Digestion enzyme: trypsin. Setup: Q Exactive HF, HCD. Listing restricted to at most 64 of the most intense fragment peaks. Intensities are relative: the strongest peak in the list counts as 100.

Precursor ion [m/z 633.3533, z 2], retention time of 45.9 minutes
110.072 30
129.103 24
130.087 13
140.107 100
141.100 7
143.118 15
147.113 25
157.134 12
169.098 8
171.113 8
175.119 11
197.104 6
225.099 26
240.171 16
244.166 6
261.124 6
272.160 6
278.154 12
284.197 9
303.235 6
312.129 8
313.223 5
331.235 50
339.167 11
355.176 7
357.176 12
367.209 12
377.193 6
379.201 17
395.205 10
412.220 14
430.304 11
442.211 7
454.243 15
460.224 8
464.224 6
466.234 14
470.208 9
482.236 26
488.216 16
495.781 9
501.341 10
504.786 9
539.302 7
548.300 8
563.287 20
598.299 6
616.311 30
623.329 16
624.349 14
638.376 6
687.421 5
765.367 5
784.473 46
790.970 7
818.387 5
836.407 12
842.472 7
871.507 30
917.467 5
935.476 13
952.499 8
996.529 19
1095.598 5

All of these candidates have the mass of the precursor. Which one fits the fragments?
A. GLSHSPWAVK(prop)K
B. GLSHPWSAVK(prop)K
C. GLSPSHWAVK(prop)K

GLSHSPWAVK(prop)K, listed as A.

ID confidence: 0.90
Ion assignments: y1 147.113, y2 331.235, y3 430.304, y4 501.341, y5 687.421, y6 784.473, y7 871.507, y8++ 504.786, y9 1095.598, y9++ 548.300, b2 171.113, b4 395.205, b5 482.236, b7 765.367, b8 836.407, b9 935.476, y1-H2O 129.103, y1-NH3 130.087, y2-H2O 313.223, y8-H2O++ 495.781, y9-H2O++ 539.302, b4-H2O 377.193, b5-H2O 464.224, b9-H2O 917.467, a2 143.118, a4 367.209, a5 454.243, prec-H2O++ 624.349, SH-CO internal 197.104, SH internal 225.099, VK(prop) internal 284.197, SHS internal 312.129, PWA internal 355.176, SPWA internal 442.211, imm(H) 110.072